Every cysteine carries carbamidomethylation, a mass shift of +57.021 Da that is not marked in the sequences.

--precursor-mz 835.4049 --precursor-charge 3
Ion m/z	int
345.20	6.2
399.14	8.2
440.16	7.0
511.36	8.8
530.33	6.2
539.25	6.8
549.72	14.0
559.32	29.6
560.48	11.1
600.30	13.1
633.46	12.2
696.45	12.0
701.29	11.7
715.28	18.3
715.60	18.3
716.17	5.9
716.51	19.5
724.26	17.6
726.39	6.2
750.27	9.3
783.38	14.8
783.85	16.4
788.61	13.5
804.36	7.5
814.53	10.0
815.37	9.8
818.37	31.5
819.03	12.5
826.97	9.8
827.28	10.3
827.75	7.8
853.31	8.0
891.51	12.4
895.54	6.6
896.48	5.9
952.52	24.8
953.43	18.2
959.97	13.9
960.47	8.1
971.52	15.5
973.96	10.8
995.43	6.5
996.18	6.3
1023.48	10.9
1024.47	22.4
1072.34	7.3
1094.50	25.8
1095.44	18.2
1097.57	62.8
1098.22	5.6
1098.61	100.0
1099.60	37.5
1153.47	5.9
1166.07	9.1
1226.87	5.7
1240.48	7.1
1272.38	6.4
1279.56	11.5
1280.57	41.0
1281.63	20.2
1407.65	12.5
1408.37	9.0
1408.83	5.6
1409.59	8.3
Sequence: AADEEAHEVAAGQKPWVGVPESAR 99%
PTMs: none
Formula: C108H166N32O37
Calculated mass: 2503.2092 Da
Bond coverage: 11 of 23
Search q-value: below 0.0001
From protein: Malonyl-CoA:ACP transacylase (MAT) domain-containing protein (AB1Y20_004610, A0AB34IYK4)
Taxon: Prymnesium parvum
Measured neutral mass: 2503.193 Da
Stretches of unproven order: A1-A6, G12-Q13, P15-W16, G18-V19, P20-R24
Ions assigned:
- y5, 559.32
- y5 isotope, 560.48
- y7, 715.28
- b7, 724.26
- y8, 814.53
- b8, 853.31
- b17(2+), 895.54
- b9, 952.52
- b9 isotope, 953.43
- y18(2+), 959.97
- b19(2+), 973.96
- b10, 1023.48
- b11, 1094.50
- b11 isotope, 1095.44
- y10, 1097.57
- b13, 1279.56
- b14, 1407.65

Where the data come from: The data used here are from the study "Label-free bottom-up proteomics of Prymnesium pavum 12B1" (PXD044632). Species sampled: Prymnesium parvum. Recorded for this sample: strain: 12B1; material: lyophilized cell pellet; extract: tryptic peptides (urea/SDS lysate). Digestion was done with trypsin. Acquired on Orbitrap Fusion with CID. Low-resolution MS/MS; allow 0.5 m/z on fragment masses.